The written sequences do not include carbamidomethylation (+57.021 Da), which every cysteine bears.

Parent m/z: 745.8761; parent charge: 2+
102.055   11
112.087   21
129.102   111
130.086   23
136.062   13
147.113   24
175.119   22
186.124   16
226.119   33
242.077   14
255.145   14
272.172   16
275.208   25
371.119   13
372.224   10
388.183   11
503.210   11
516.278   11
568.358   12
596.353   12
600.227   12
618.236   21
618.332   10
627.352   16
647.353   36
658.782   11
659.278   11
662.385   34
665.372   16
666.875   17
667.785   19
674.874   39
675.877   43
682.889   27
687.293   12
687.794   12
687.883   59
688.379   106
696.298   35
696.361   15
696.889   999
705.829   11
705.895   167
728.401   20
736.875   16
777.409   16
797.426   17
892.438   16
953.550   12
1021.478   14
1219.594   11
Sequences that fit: unassigned

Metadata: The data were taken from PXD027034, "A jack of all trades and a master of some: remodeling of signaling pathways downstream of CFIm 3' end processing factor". Derived from Homo sapiens. Spectra from Q Exactive HF.